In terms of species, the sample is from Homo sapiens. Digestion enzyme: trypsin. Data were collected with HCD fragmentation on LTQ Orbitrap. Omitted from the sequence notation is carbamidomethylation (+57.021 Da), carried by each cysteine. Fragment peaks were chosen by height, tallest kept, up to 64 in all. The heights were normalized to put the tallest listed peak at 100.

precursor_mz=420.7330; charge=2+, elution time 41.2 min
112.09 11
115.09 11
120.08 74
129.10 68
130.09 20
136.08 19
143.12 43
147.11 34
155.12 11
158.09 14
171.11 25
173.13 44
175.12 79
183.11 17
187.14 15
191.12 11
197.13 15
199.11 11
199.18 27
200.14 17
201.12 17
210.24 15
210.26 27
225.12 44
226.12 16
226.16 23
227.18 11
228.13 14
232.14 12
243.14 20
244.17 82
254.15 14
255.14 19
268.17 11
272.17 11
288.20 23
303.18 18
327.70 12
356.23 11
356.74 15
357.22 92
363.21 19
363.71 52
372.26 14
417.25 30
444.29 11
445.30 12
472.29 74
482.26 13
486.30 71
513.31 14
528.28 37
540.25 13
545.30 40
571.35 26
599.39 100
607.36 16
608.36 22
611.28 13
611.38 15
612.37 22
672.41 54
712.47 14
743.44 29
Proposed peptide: [Gln->pyro-Glu]-QLAQELR
Match confidence: 98%
Modified residues: cyclisation to pyroglutamate on the N-terminus | Molecular formula: C36H61N11O12 | Explained intensity: 17% | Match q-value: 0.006 | Measured neutral mass: 839.451 Da
Peak identities: 175.12: y1, 288.20: y2, 417.25: y3, 545.30: y4, 225.12: b2, 158.09: y1-NH3, 528.28: y4-NH3, 197.13: a2, 268.17: a3, 112.09: imm R-NH3